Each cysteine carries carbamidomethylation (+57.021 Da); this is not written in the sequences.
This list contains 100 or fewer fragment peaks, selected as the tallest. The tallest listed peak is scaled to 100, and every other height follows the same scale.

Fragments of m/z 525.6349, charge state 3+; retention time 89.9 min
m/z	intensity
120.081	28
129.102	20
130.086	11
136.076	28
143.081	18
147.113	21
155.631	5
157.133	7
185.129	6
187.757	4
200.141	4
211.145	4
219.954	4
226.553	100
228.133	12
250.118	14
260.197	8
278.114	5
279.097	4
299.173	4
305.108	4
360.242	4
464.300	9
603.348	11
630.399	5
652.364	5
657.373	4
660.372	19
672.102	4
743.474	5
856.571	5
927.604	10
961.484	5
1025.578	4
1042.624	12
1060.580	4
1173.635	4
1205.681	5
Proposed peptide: AAINYDALIRDVLK (99%)
Modifications: none
Formula: C71H119N19O21
Calculated monoisotopic mass: 1573.8828 Da
Precursor mass error: +0.0 ppm
Matched intensity: 45%
Bond coverage: 10 of 13
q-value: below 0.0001
Protein: ABC-type dipeptide transport system, periplasmic component (Ferpe_0761, H9UBI5)
Protein positions: 379-392
Observed mass: 1573.883 Da
Termini: one end was not made by the enzyme
Fragment matches: 129.102 [y1-H2O], 130.086 [y1-NH3], 136.076 [Imm-Y], 143.081 [b2], 147.113 [y1], 260.197 [y2], 299.173 [AIN internal], 464.300 [y8++], 603.348 [y10++], 630.399 [y5], 660.372 [y11++], 743.474 [y6], 856.571 [y7], 927.604 [y8], 1042.624 [y9], 1205.681 [y10]

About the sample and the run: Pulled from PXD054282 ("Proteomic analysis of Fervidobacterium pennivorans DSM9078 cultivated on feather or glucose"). The origin of the sample is Fervidobacterium pennivorans DSM 9078. Sample conditions: strain: DSM 9078; genome: CP003260. The digesting enzyme was trypsin. Run on Orbitrap Exploris 480.